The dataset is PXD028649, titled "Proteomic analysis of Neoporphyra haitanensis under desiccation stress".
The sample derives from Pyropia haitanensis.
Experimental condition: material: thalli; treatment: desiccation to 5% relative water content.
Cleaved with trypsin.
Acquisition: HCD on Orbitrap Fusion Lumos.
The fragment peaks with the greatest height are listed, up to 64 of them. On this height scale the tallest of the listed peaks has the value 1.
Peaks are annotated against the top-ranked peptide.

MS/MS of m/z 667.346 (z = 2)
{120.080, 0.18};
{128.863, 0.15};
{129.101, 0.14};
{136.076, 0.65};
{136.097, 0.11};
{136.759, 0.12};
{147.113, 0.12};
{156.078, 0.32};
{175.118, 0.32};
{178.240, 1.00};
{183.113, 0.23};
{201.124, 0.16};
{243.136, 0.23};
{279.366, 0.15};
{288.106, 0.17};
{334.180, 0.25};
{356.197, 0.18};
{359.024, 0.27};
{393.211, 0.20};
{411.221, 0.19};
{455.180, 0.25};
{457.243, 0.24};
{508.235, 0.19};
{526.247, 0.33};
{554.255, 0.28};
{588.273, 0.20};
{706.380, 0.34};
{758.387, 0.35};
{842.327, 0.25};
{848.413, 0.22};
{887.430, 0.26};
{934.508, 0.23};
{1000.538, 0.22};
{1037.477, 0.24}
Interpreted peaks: y1 +H = 156.078 | y3 +TV = 356.197 | y4 +T = 457.243 | y5 +M = 588.273 | y7 +GL = 758.387 | y8 +E = 887.430 | y9 +L = 1000.538 | b3 +YGI = 334.180 | imm(Y) = 136.076
First choice: YGILEGLMTTVH (prob. 99%)
Formula: C60H96N14O18S
Bond coverage: 7 of 11
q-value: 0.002
Measured neutral mass: 1332.677 Da